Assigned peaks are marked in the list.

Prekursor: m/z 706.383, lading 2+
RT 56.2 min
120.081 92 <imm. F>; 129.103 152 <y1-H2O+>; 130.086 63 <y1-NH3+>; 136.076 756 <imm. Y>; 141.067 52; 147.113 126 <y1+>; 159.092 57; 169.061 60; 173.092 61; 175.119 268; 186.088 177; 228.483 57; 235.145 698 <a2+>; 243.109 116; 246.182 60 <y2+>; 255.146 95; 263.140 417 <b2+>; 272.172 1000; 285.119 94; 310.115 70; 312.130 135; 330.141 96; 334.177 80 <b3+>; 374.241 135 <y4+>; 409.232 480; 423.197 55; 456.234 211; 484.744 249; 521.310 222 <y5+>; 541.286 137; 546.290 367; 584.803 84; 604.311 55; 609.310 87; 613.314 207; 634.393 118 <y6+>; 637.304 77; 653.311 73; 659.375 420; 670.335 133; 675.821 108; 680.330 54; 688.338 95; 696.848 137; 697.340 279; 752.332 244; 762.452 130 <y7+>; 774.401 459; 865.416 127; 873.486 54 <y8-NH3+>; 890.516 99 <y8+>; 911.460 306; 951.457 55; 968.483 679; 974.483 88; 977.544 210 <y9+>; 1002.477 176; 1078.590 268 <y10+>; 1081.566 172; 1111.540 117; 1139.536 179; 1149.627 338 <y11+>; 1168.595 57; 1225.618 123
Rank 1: VYATSQQIFGAVK, confident
Intensity explained: 32%; Backbone bonds with an ion: 10 of 12; Protein: MICOS complex subunit MIC27 (APOOL, Q6UXV4); Position in protein: 168-180; Measured neutral mass: 1410.751 Da; Order not fixed by the main ion series: V1-Y2, G10-A11

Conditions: This sample is of Homo sapiens origin. Nuclear extracts (5 mg) immunoprecipitated with mNeonGreen-Trap magnetic agarose beads, on-bead trypsin/LysC digestion, C18 StageTip desalting; label-free nanoLC-MS/MS on Orbitrap Exploris 480. Recorded for this sample: strain: HEK-293T; material: nuclear extract; extract: mNeonGreen-Trap immunoprecipitation. The protease used was trypsin. Acquisition details: instrument Orbitrap Exploris 480, fragmentation HCD.